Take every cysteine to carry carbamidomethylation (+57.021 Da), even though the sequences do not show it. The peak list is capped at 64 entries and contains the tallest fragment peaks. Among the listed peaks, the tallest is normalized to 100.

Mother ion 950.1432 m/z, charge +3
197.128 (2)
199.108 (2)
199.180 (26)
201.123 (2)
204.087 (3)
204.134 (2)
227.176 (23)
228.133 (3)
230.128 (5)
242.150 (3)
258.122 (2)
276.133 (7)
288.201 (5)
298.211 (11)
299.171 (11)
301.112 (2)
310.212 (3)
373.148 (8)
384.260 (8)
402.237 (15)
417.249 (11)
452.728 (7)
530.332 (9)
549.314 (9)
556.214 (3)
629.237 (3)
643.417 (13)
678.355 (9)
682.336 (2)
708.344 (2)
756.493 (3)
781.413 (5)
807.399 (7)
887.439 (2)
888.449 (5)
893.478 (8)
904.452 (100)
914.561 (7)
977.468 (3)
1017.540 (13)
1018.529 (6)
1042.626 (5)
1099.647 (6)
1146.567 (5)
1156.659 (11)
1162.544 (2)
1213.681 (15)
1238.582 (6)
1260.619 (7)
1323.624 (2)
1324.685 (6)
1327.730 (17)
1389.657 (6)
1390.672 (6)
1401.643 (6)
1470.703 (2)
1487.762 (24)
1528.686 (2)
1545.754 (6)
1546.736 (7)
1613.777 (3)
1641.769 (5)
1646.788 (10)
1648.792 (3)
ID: IIAWDAEFQKTGVENEIPEEFGAVR
Match probability: 0.99
PTMs: none | Formula: C129H194N32O41 | Mass error: -0.1 ppm | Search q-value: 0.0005 | Protein match: Echinoderm microtubule-associated protein-like 2 (DPMN_101980, A0A9D4LKE9) | Protein's organism: Dreissena polymorpha | Stretches of unproven order: W4-K10, G12-V13, F21-R25
Peak assignments: a2 at 199.18 | b2 at 227.18 | internal-GAV at 228.13 | internal-AW-CO at 230.13 | internal-AW at 258.12 | internal-FQ at 276.13 | b3 at 298.21 | internal-AWD at 373.15 | y8²⁺ at 452.73 | y5 at 549.31 | y6 at 678.36 | y7 at 807.40 | y8 at 904.45 | y9 at 1017.54 | y10 at 1146.57 | y11 at 1260.62 | y12 at 1389.66 | y12 iso1 at 1390.67 | y13-H2O at 1470.70 | y14 at 1545.75 | y15 at 1646.79

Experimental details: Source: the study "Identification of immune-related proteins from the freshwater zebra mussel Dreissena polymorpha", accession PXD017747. The biological material was derived from Dreissena polymorpha. Proteins were digested with trypsin. The mass spectrometer used for acquisition was Q Exactive HF.